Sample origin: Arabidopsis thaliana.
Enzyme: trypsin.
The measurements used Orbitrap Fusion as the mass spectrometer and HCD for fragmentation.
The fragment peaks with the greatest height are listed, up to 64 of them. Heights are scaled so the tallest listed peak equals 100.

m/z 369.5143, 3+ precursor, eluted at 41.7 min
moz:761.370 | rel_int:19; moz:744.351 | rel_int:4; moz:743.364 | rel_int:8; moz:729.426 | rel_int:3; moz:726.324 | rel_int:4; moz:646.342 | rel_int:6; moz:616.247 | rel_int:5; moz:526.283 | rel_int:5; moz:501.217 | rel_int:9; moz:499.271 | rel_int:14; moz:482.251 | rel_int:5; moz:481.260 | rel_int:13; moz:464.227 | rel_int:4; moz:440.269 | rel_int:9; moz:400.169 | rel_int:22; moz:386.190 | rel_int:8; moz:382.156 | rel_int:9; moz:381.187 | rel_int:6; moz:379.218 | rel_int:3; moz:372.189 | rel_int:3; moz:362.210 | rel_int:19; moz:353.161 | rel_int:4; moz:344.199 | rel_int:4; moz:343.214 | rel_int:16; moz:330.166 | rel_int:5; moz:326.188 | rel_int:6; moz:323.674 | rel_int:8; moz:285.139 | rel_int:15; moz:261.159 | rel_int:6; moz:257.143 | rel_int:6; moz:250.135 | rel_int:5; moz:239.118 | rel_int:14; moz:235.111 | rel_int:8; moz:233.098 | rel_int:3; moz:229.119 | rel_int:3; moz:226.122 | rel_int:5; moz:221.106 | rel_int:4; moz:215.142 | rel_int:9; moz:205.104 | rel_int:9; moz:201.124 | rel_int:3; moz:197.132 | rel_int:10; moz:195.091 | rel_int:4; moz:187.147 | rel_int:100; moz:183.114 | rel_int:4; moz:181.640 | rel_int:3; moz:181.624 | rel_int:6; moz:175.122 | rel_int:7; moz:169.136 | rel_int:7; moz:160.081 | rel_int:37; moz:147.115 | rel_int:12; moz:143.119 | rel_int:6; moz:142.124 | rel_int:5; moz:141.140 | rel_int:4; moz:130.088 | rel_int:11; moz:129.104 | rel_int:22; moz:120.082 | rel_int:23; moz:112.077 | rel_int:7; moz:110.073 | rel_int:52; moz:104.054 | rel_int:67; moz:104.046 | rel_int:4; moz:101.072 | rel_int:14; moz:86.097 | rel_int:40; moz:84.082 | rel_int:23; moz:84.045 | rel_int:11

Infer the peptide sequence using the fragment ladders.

At charge 3+, a precursor m/z of 369.5143 gives a neutral mass of 1105.521 Da.

y ions in order from the C-terminus, measured from water plus a proton (19.018):
y1 147.115: +128.097 = K
y2 261.159: +114.044 = N
y3 362.210: +101.051 = T
y4 499.271: +137.061 = H
y5 646.342: +147.071 = F
y6 761.370: +115.028 = D
Remaining mass between the last y ion and MH+: 345.16 = residues left unassigned

These steps get as far as <345.16>DFHTNK, leaving the gaps open.

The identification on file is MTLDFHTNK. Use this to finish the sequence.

345.16 = MTL (calculated 345.172)
The peptide's calculated mass is 1105.523 Da.

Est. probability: 0.99
Peak identities:
y1 +K	147.115
y2 +N	261.159
y3 +T	362.210
y4 +H	499.271
y4(2+)	250.135
y5 +F	646.342
y5(2+)	323.674
y6 +D	761.370
y6(2+)	381.187
b2 +MT	233.098
y1-H2O	129.104
y1-NH3	130.088
y3-H2O	344.199
y4-H2O	481.260
y4-NH3	482.251
y6-H2O	743.364
y6-NH3	744.351
y6-H2O(2+)	372.189
a2	205.104
TL-CO internal	187.147
TL-H2O internal	197.132
LD-CO internal	201.124
TL internal	215.142
HT-H2O internal	221.106
LD internal	229.119
HT internal	239.118
FH-CO internal	257.143
FH internal	285.139
HTN internal	353.161
FHT internal	386.190
DFH internal	400.169
DFHT internal	501.217
imm. K-NH3	84.082
imm. L/I	86.097
imm. M	104.054
imm. H	110.073
imm. F	120.082